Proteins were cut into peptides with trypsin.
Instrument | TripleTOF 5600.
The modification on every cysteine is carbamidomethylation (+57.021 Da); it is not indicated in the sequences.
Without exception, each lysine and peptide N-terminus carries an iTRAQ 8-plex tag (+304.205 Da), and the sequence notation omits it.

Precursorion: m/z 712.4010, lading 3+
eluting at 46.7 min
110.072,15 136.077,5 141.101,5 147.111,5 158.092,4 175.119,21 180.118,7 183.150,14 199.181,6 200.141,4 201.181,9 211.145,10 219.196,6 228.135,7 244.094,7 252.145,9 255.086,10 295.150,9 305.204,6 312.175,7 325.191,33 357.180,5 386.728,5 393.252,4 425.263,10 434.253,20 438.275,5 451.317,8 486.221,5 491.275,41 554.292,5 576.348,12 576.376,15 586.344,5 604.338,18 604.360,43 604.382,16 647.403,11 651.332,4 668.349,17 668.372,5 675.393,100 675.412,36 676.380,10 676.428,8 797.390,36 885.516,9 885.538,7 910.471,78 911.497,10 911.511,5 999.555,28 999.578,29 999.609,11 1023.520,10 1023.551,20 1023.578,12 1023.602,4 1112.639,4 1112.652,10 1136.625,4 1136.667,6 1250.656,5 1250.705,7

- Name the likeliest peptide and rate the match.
  EGLAPINLIIENELHR
Confidence: secure

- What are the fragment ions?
  175.119 (y1) | 312.175 (y2) | 425.263 (y3) | 668.349 (y5) | 797.390 (y6) | 910.471 (y7) | 1023.551 (y8) | 1136.625 (y9) | 1250.705 (y10) | 434.253 (b1) | 491.275 (b2) | 604.360 (b3) | 675.393 (b4) | 885.538 (b6) | 999.578 (b7) | 1112.652 (b8) | 158.092 (y1-NH3) | 295.150 (y2-NH3) | 651.332 (y5-NH3) | 586.344 (b3-H2O) | 576.376 (a3) | 647.403 (a4) | 183.150 (internal-PI-CO) | 211.145 (internal-PI) | 228.135 (internal-IN) | 244.094 (internal-EN) | 486.221 (internal-IENE) | 110.072 (immonium H)

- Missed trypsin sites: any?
  There are none.